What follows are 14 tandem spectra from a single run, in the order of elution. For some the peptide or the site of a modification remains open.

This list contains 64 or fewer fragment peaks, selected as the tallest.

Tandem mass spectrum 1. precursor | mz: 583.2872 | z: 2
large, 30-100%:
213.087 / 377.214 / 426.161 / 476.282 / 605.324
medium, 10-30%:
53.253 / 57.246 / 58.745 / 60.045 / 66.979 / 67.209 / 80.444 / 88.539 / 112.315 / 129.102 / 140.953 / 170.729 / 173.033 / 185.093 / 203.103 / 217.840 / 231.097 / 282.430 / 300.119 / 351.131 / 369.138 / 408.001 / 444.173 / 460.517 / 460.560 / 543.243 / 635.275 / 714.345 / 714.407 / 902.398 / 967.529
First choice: ETSSGVEVTTR
Posterior probability: 0.90
Runners-up: none found
Modified residues: none | Calculated mass: 1164.5622 Da | From protein: Amino oxidase (CNAG_01627, J9VTQ9)
Labelled peaks:
605.324: y(5)
377.214: y(3)
476.282: y(4)
213.087: b(2)-H2O
444.173: b(5)-H2O
231.097: b(2)
203.103: a(2)
543.243: b(6)-H2O
300.119: b(3)-H2O
60.045: imm S

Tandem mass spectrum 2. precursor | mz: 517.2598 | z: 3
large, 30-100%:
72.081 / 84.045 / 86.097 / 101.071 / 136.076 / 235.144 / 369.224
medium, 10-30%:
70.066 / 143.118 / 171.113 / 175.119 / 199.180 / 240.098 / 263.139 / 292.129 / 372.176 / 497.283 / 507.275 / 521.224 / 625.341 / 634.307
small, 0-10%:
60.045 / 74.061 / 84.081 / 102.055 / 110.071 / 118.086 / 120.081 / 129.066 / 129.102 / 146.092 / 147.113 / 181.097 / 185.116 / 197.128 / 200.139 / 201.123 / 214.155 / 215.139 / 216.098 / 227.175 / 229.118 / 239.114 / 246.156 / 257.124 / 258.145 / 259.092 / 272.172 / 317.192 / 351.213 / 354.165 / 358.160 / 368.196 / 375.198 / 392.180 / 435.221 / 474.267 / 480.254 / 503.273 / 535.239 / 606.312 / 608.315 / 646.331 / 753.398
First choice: YVEELYQQQPPR
Posterior probability: 0.99
Runners-up: none found
Modified residues: none | Calculated mass: 1548.7573 Da | From protein: Multifunctional fusion protein (CNAG_05602, J9W469)
Labelled peaks:
136.076: imm Y
369.224: y(3)
86.097: imm L/I
101.071: imm Q
84.045: imm E-H2O
235.144: a(2)
72.081: imm V
497.283: y(4)
175.119: y(1)
625.341: y(5)
263.139: b(2)
634.307: b(5)
70.066: imm P
372.176: internal EEL
292.129: internal YQ
521.224: b(4)
185.116: y(3)^2
257.124: internal QQ
272.172: y(2)
259.092: internal EE
229.118: internal VE
606.312: a(5)
392.180: b(3)
201.123: internal VE-CO
608.315: y(5)-NH3
358.160: internal VEE
535.239: internal EELY
354.165: internal EEL-H2O
480.254: y(4)-NH3
102.055: imm E
351.213: y(3)-H2O
753.398: y(6)

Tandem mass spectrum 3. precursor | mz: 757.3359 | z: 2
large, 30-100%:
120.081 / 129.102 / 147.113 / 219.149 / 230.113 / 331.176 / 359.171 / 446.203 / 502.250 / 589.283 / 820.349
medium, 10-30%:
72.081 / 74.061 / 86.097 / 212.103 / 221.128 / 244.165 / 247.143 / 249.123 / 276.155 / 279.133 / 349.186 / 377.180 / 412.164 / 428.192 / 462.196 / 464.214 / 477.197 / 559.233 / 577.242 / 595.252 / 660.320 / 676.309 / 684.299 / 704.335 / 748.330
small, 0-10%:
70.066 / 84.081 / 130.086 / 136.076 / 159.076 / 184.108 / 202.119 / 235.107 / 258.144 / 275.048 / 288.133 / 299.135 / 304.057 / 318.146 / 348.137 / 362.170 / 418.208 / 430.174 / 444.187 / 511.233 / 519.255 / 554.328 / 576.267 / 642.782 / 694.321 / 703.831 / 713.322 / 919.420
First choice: AGTFSMVC[Carbamidomethyl]ASPEEK
Posterior probability: 0.99
Runners-up: none found
Modified residues: carbamidomethylation on C8 | Calculated mass: 1512.6589 Da | From protein: Aspartate aminotransferase (CNAG_06026, J9W2B5)
Labelled peaks:
502.250: y(4)
120.081: imm F
230.113: b(3)
589.283: y(5)
129.102: y(1)-H2O
820.349: y(7)
147.113: y(1)
359.171: b(4)-H2O
446.203: b(5)-H2O
276.155: y(2)
577.242: b(6)-H2O
660.320: y(6)
349.186: a(4)
212.103: b(3)-H2O
676.309: b(7)-H2O
74.061: imm T
72.081: imm V
464.214: b(5)
684.299: y(12)-H2O^2
595.252: b(6)
249.123: internal TF
748.330: precursor-H2O^2
221.128: internal TF-CO
377.180: b(4)
919.420: y(8)
258.144: y(2)-H2O
130.086: y(1)-NH3
70.066: imm P
235.107: internal FS
642.782: y(11)^2
694.321: b(7)
84.081: imm K-NH3
202.119: a(3)
318.146: internal SMV
159.076: internal GT

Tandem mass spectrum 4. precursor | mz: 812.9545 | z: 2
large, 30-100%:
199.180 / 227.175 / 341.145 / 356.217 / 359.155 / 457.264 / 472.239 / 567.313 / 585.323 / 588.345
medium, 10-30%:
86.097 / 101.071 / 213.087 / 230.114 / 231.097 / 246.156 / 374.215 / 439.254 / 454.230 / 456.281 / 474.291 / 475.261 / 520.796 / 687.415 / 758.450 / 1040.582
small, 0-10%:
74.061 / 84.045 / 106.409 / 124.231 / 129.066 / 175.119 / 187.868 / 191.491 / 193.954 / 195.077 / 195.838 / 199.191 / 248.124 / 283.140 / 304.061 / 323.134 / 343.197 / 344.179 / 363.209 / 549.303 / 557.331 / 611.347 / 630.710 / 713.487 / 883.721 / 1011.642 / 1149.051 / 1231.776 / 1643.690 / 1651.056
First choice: LIETQPGQAVLTQAR
Posterior probability: 0.99
Runners-up: none found
Modified residues: none | Calculated mass: 1623.8944 Da | From protein: Coatomer subunit alpha (CNAG_03554, J9VR74)
Labelled peaks:
227.175: b(2)
585.323: b(5)
199.180: a(2)
356.217: b(3)
341.145: internal ETQ-H2O
567.313: b(5)-H2O
457.264: b(4)
359.155: internal ETQ
472.239: internal IETQ
588.345: y(5)
475.261: y(4)
439.254: b(4)-H2O
520.796: y(10)^2
86.097: imm L/I
230.114: internal TQ
101.071: imm Q
1040.582: y(10)
758.450: y(7)
213.087: internal ET-H2O
687.415: y(6)
374.215: y(3)
246.156: y(2)
231.097: internal ET
175.119: y(1)
557.331: a(5)
283.140: internal QPG
344.179: internal IET
343.197: internal LTQ
74.061: imm T
84.045: imm E-H2O

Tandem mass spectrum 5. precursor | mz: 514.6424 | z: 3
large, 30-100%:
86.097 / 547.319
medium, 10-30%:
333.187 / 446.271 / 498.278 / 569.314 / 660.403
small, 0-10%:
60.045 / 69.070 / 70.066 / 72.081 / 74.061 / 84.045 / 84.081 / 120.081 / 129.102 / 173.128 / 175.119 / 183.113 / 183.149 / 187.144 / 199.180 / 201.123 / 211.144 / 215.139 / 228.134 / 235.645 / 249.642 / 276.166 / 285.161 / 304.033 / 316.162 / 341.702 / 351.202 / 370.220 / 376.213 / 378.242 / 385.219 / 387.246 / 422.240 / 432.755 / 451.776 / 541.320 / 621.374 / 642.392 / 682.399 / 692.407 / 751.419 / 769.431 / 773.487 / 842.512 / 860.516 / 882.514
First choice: RVNQAISLLTIGTR
Posterior probability: 0.99
Runners-up: none found
Modified residues: none | Calculated mass: 1540.9049 Da | From protein: Small subunit ribosomal protein S5 (CNAG_01990, J9VZS2)
Labelled peaks:
86.097: imm L/I
547.319: y(5)
569.314: b(5)
333.187: y(3)
660.403: y(6)
446.271: y(4)
498.278: b(4)
376.213: b(7)-H2O^2
285.161: b(5)^2
682.399: b(6)
751.419: b(7)-H2O
769.431: b(7)
173.128: internal IS-CO
201.123: internal IS
385.219: b(7)^2
860.516: y(8)
249.642: b(4)^2
215.139: internal LT
175.119: y(1)
276.166: y(2)
120.081: b(2)-NH3^2
642.392: y(6)-H2O
773.487: y(7)
432.755: b(8)-H2O^2
882.514: b(8)
84.045: imm Q-NH3
341.702: b(6)^2
183.113: internal IS-H2O
60.045: imm S
187.144: internal LT-CO
72.081: imm V
74.061: imm T
387.246: y(7)^2
370.220: b(3)
541.320: a(5)
378.242: y(7)-H2O^2
842.512: y(8)-H2O
316.162: y(3)-NH3

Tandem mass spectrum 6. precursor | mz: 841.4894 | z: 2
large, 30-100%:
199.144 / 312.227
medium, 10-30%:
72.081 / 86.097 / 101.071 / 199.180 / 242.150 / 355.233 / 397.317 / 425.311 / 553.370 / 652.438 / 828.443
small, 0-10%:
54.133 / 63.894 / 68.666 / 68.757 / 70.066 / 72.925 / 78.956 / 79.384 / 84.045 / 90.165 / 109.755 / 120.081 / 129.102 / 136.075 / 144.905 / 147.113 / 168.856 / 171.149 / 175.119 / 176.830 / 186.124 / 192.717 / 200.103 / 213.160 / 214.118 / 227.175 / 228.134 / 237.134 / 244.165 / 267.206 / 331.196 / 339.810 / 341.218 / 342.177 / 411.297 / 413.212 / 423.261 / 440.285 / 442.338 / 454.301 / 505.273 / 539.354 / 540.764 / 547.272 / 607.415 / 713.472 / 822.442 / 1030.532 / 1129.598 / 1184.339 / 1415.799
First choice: VVLIQVTTPALSESPK
Posterior probability: 0.99
Runners-up: none found
Modified residues: none | Calculated mass: 1680.9662 Da | From protein: Trehalose-6-phosphate phosphatase (TPS2, Q059G6)
Labelled peaks:
312.227: b(3)
199.144: b(2)
86.097: imm L/I
425.311: b(4)
553.370: b(5)
397.317: a(4)
828.443: y(8)
242.150: internal IQ
355.233: internal LIQ
101.071: imm Q
199.180: internal LI-CO
652.438: b(6)
72.081: imm V
454.301: internal VLIQ
171.149: a(2)
227.175: internal LI
228.134: internal QV
341.218: internal IQV
147.113: y(1)
244.165: y(2)
70.066: imm P
547.272: y(5)
84.045: imm E-H2O
1030.532: y(10)
129.102: y(1)-H2O
213.160: internal VL
331.196: y(3)
1129.598: y(11)

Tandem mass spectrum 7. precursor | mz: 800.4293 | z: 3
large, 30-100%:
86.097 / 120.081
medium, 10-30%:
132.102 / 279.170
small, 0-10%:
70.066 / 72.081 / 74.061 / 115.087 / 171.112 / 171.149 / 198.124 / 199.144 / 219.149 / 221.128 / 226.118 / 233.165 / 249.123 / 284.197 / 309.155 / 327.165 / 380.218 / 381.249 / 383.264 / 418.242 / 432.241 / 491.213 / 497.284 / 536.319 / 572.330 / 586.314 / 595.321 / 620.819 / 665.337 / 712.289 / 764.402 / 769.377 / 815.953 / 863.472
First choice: VVSIHNNVPQTLTARPYETFI
Posterior probability: 0.90
Runners-up: none found
Modified residues: none | Calculated mass: 2398.2645 Da | From protein: Large subunit ribosomal protein L21e (CNAG_02330, J9VSC4)
Labelled peaks:
120.081: imm F
86.097: imm L/I
279.170: y(2)
132.102: y(1)
72.081: imm V
249.123: internal TF
226.118: internal PQ
171.149: a(2)
309.155: internal PQT-H2O
863.472: b(8)
70.066: imm P
199.144: b(2)
221.128: internal TF-CO
74.061: imm T
327.165: internal PQT
380.218: y(3)
764.402: b(7)
536.319: b(5)
815.953: b(15)^2
595.321: b(11)^2
198.124: internal PQ-CO
586.314: b(11)-H2O^2
381.249: b(4)-H2O
432.241: b(8)^2
769.377: y(6)
491.213: internal PYET

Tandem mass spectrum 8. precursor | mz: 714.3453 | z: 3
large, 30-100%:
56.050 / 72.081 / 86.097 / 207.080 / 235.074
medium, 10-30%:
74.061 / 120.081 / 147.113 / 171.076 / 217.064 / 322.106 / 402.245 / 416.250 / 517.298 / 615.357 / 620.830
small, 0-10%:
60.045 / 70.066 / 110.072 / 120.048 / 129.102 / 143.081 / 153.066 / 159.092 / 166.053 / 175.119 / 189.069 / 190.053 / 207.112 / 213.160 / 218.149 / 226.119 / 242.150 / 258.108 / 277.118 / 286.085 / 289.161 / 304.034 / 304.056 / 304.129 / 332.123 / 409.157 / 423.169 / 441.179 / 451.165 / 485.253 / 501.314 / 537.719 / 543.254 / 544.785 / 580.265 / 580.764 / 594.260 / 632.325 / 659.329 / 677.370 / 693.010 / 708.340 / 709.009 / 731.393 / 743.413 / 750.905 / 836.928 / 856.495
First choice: M[Oxidation]SSFGDFIALSHTVDTPTAK
Posterior probability: 0.99
Runners-up: none found
Modified residues: oxidation on M1 | Calculated mass: 2140.0147 Da | From protein: Bifunctional purine biosynthesis protein ADE16 (ADE16, J9VJP1)
Labelled peaks:
235.074: b(2)
86.097: imm L/I
207.080: a(2)
72.081: imm V
517.298: y(5)
120.081: imm F
217.064: b(2)-H2O
322.106: b(3)
416.250: y(4)
74.061: y(1)^2
171.076: b(2)-CH4SO
147.113: y(1)
620.830: y(12)^2
70.066: imm P
451.165: b(4)-H2O
129.102: y(1)-H2O
836.928: y(16)^2
218.149: y(2)
110.072: imm H
750.905: y(14)^2
677.370: y(13)^2
693.010: precursor-CH4SO^3
708.340: precursor-H2O^3
485.253: y(9)^2
120.048: a(1)
731.393: y(7)
60.045: imm S
258.108: b(3)-CH4SO
632.325: y(6)

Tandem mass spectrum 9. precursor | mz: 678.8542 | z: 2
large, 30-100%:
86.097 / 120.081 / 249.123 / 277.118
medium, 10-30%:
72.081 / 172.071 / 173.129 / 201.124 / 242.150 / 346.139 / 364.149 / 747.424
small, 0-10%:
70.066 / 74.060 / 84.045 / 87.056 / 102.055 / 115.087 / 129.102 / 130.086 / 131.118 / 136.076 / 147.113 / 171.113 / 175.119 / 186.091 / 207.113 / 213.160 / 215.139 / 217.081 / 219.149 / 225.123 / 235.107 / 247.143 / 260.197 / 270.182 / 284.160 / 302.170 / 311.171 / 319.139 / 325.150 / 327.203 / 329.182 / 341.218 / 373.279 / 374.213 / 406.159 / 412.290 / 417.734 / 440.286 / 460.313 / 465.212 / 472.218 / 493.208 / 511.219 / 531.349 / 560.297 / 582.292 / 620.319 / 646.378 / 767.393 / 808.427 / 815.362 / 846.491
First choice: FESFVTDASLIK
Posterior probability: 0.99
Runners-up: none found
Modified residues: none | Calculated mass: 1355.6973 Da | From protein: alpha-amylase (CNAG_02189, J9VQD3)
Labelled peaks:
86.097: imm L/I
277.118: b(2)
249.123: a(2)
120.081: imm F
72.081: imm V
173.129: internal VT-CO
201.124: internal VT
364.149: b(3)
747.424: y(7)
346.139: b(3)-H2O
147.113: y(1)
129.102: y(1)-H2O
493.208: b(4)-H2O
235.107: internal SF
531.349: y(5)
646.378: y(6)
102.055: imm E
846.491: y(8)
207.113: internal SF-CO
219.149: internal FV-CO
130.086: y(1)-NH3
260.197: y(2)
511.219: b(4)
74.060: imm T
460.313: y(4)
84.045: imm E-H2O
247.143: internal FV
374.213: y(7)^2
217.081: internal ES
373.279: y(3)

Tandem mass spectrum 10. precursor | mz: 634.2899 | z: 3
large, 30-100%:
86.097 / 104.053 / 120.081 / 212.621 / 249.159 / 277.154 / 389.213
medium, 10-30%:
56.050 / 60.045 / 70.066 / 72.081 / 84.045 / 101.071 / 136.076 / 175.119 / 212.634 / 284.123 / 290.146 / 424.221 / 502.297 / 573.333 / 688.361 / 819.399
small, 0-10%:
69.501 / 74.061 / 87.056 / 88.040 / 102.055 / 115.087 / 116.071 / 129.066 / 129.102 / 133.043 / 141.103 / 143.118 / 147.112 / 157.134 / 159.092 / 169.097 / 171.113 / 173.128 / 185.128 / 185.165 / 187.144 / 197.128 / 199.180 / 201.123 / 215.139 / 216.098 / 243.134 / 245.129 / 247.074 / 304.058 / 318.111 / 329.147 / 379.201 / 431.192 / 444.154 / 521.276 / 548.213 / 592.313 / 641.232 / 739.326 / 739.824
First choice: LYFPADC[Carbamidomethyl]SQMDAIVDR
Posterior probability: 0.99
Runners-up: none found
Modified residues: carbamidomethylation on C7 | Calculated mass: 1899.8495 Da | From protein: Transketolase (CNAG_03040, J9VM30)
Labelled peaks:
86.097: imm L/I
277.154: b(2)
389.213: y(3)
249.159: a(2)
104.053: imm M
120.081: imm F
72.081: imm V
573.333: y(5)
688.361: y(6)
502.297: y(4)
136.076: imm Y
70.066: imm P
175.119: y(1)
424.221: b(3)
84.045: imm Q-NH3
101.071: imm Q
284.123: internal PAD
60.045: imm S
290.146: y(2)
819.399: y(7)
216.098: internal SQ
133.043: imm C(cam)
169.097: internal PA
157.134: internal AI-CO
247.074: internal MD
444.154: internal PADC[Carbamidomethyl]
739.824: y(13)^2+i
521.276: b(4)
431.192: internal FPAD
592.313: b(5)
739.326: y(13)^2
185.128: internal AI
88.040: imm D
318.111: internal MDA
245.129: internal FP
141.103: internal PA-CO

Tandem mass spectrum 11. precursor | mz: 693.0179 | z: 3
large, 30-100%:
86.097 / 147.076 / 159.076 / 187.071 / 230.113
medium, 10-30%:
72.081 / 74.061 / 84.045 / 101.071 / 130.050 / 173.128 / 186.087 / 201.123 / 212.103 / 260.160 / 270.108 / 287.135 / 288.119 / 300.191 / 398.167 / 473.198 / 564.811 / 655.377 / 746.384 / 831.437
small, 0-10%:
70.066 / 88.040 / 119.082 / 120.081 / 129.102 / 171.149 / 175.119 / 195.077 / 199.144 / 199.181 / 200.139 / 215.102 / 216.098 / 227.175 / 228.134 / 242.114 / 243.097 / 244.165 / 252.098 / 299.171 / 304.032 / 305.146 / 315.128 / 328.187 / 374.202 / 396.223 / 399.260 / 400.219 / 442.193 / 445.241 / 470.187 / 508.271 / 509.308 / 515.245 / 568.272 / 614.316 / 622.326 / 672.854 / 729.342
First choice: DATQGIFTDIPRDELVMR
Posterior probability: 0.99
Runners-up: none found
Modified residues: none | Calculated mass: 2076.0310 Da | From protein: Glucose-6-phosphate 1-dehydrogenase (CNAG_03245, J9VSV4)
Labelled peaks:
86.097: imm L/I
187.071: b(2)
230.113: internal TQ
159.076: a(2)
72.081: imm V
270.108: b(3)-H2O
101.071: imm Q
288.119: b(3)
74.061: imm T
831.437: y(14)^2
746.384: y(12)^2
564.811: y(9)^2
287.135: internal TQG
84.045: imm E-H2O
398.167: b(4)-H2O
212.103: internal TQ-H2O
186.087: internal QG
473.198: b(5)
120.081: imm F
88.040: a(1)
175.119: y(1)
299.171: internal QGI
70.066: imm P
672.854: y(11)^2
568.272: b(6)-H2O
508.271: y(8)^2
400.219: internal TQGI
622.326: y(10)^2

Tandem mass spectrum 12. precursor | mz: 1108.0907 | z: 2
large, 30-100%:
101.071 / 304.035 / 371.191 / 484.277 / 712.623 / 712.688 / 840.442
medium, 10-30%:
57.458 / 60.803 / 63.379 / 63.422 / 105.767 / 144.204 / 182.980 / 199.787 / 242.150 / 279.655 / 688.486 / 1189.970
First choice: IEQIQEVPLVLSSSVESTEK
Posterior probability: 0.60
Runners-up: none found
Labelled peaks:
371.191: b(3)
484.277: b(4)
840.442: b(7)
101.071: imm Q

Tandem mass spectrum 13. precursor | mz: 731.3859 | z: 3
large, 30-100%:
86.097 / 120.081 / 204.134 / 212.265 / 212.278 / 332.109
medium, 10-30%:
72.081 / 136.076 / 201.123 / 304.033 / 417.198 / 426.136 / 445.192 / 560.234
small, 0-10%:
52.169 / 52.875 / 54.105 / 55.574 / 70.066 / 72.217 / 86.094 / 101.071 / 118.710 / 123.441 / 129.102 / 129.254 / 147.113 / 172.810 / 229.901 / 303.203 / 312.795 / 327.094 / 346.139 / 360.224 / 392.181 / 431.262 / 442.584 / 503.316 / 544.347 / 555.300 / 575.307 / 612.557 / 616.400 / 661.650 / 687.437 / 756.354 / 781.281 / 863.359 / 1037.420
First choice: TDDIPLC[Carbamidomethyl]LAGFQGFLLAGVGK
Posterior probability: 0.90
Runners-up: none found
Modified residues: carbamidomethylation on C7 | Calculated mass: 2191.1347 Da | From protein: Pre-mRNA-splicing factor RSE1 (CNAG_00464, J9VGV9)
Labelled peaks:
86.097: imm L/I
204.134: y(2)
332.109: b(3)
120.081: imm F
72.081: imm V
445.192: b(4)
417.198: a(4)
129.102: y(1)-H2O
101.071: imm Q
431.262: y(5)
544.347: y(6)
360.224: y(4)
147.113: y(1)
303.203: y(3)
555.300: internal PLC[Carbamidomethyl]LA
70.066: imm P

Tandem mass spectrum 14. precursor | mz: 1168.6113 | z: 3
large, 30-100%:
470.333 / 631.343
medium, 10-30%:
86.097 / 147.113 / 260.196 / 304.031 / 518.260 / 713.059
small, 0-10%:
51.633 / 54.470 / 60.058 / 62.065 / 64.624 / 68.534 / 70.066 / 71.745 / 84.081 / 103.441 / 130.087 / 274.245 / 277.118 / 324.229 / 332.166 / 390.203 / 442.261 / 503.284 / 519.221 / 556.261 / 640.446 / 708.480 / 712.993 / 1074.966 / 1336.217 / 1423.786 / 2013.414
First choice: QIFEIPFPPSGALPSELEIEGAAGDNPSGLPLLK
Posterior probability: 0.60
Runners-up: none found
Labelled peaks:
470.333: y(4)
631.343: b(5)
518.260: b(4)
147.113: y(1)
86.097: imm L/I
260.196: y(2)
70.066: imm P
390.203: internal IFE
277.118: internal FE
503.284: internal IFEI
130.087: y(1)-NH3
324.229: internal LPL
556.261: internal PSELE
84.081: imm K-NH3

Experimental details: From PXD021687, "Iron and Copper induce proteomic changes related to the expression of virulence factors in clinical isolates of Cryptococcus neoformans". Species of origin: Cryptococcus neoformans VNI. Proteolysis: trypsin. The experiment used Q Exactive HF as its mass spectrometer.